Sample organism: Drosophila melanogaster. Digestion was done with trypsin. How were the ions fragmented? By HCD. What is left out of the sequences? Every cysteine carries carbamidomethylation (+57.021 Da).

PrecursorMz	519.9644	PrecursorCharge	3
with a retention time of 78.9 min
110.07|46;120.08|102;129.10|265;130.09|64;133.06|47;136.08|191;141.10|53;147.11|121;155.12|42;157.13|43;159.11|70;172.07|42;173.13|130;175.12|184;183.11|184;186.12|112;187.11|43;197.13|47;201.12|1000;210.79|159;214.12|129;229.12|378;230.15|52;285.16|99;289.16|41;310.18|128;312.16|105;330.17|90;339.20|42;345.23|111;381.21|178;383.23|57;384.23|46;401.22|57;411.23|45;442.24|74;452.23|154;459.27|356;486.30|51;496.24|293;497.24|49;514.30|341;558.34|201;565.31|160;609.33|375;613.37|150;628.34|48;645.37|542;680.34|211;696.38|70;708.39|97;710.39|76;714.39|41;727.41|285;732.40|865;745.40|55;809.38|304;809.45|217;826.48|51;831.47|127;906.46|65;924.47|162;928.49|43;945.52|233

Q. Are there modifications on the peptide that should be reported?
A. Modifications to report: none.

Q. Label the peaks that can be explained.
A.
* 175.12 = y(1)
* 230.15 = b(2)
* 285.16 = internal GNI
* 345.23 = y(3)
* 384.23 = internal GNIV
* 401.22 = b(4)
* 442.24 = y(4)-NH3
* 459.27 = y(4)
* 486.30 = a(5)
* 514.30 = b(5)
* 558.34 = y(5)
* 613.37 = b(6)
* 628.34 = y(6)-NH3
* 645.37 = y(6)
* 710.39 = b(7)-NH3
* 714.39 = y(7)-H2O
* 727.41 = b(7)
* 732.40 = y(7)
* 826.48 = b(8)
* 831.47 = y(8)
* 928.49 = y(9)-NH3
* 945.52 = y(9)

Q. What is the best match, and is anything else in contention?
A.
  TKGNIVNVSSVNGIR: 0.99

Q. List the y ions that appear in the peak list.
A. y1, y3, y4, y5, y6, y7, y8 and y9.